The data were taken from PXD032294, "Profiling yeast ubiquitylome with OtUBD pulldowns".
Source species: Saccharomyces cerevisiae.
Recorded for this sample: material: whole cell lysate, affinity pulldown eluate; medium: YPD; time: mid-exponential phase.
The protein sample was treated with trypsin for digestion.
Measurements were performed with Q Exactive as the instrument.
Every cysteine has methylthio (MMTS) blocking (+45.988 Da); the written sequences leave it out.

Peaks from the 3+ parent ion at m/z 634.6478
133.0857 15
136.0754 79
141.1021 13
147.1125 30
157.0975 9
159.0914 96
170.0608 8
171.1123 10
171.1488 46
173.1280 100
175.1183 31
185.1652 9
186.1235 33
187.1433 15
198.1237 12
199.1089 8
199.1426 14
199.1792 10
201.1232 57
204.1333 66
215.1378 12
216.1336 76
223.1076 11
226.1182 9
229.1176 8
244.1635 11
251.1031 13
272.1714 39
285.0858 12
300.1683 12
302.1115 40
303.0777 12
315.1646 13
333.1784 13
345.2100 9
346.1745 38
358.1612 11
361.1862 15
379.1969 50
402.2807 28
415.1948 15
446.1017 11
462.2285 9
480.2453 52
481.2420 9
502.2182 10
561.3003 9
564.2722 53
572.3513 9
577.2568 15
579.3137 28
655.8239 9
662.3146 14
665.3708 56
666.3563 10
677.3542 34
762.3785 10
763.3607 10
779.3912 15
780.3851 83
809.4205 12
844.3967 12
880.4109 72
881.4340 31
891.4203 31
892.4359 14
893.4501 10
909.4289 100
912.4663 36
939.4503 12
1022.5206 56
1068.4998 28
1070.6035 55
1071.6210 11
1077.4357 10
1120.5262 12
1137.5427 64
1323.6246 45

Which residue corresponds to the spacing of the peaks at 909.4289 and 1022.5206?
They sit 113.0917 apart, and that matches leucine or isoleucine (L/I) (residue mass 113.0841).

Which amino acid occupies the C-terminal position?
It is lysine (K).

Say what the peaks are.
147.1125,y1 +K
204.1333,y2 +G
333.1784,y3 +E
480.2453,y4 +F
665.3708,y6 +GK
780.3851,y7 +D
909.4289,y8 +E
1022.5206,y9 +I
1137.5427,y10 +D
1323.6246,y11 +W
662.3146,y11^2
762.3785,y13^2 +SI
216.1336,b2 +SK
379.1969,b3 +Y
579.3137,b5 +SI
880.4109,b7 +WD
186.1235,y2-H2O
315.1646,y3-H2O
462.2285,y4-H2O
763.3607,y7-NH3
891.4203,y8-H2O
1120.5262,y10-NH3
198.1237,b2-H2O
199.1089,b2-NH3
361.1862,b3-H2O
561.3003,b5-H2O
173.1280,internal SI-CO
201.1232,internal SI
223.1076,internal YS-CO
229.1176,internal DI
251.1031,internal YS
300.1683,internal IW
302.1115,internal WD
358.1612,internal DIE
415.1948,internal IWD
136.0754,Y immonium
159.0914,W immonium

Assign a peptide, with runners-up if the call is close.
SKYSIWDIEDGKFEGK - confident, 99%

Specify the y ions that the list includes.
y1, y2, y3, y4, y6, y7, y8, y9, y10, y11 and y13.

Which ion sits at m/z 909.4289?
The ion at m/z 909.4289 is y8, corresponding to the last 8 residues (EDGKFEGK), charge 1+.